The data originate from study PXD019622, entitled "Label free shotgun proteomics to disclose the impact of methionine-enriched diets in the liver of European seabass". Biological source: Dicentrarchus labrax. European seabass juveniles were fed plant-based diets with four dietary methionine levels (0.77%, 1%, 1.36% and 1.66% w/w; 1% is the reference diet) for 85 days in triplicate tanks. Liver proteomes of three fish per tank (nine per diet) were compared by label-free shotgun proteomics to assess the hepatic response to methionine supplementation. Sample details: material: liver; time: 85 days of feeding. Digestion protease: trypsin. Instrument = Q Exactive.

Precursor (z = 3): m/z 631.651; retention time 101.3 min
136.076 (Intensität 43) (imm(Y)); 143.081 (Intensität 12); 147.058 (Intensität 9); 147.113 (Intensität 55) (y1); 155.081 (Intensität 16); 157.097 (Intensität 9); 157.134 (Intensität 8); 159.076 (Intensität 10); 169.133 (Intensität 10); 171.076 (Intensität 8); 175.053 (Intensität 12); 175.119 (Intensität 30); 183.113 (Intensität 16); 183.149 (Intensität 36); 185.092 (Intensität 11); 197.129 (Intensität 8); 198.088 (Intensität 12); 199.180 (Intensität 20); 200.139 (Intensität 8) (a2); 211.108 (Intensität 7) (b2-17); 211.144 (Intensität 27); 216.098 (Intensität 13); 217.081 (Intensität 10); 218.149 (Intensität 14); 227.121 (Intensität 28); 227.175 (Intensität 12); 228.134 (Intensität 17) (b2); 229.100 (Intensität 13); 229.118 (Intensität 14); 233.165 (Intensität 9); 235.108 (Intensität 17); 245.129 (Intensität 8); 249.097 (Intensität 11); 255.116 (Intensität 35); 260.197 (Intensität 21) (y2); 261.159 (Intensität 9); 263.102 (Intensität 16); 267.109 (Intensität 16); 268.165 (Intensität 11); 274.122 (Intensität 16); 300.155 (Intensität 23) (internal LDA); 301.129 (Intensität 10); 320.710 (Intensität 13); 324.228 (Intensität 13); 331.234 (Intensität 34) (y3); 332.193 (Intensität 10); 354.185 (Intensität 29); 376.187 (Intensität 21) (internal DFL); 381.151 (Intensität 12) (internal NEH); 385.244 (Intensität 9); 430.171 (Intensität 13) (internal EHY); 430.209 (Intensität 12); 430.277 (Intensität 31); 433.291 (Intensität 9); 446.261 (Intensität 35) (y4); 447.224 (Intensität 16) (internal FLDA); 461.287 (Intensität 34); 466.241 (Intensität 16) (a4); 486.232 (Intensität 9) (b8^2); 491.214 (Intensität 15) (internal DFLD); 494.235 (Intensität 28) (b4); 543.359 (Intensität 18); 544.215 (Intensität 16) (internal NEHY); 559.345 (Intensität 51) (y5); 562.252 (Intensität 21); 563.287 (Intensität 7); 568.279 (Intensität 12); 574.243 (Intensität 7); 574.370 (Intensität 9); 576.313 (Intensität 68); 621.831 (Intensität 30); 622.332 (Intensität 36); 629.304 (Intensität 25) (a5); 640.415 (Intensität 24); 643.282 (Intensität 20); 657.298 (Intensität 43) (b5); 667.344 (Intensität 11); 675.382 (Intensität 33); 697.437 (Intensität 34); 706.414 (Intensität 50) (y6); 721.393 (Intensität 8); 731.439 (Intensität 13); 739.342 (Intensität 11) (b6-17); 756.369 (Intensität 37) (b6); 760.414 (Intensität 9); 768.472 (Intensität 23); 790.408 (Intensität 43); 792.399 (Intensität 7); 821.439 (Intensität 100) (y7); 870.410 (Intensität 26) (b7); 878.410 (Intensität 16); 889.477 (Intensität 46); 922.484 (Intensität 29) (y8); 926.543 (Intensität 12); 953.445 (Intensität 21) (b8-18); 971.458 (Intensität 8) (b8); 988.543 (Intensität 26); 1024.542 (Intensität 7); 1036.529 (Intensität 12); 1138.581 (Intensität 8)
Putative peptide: LNEHYVNTTDFLDAIK
How sure: firm
Mods: none
Chemical formula: C85H129N21O28
Monoisotopic mass: 1891.9316 Da
Explained intensity: 39%
Backbone bonds with an ion: 13 of 15
Source protein: Isocitrate dehydrogenase [NADP] (idh2, A0A8P4K6J7)
Precursor neutral mass: 1891.931 Da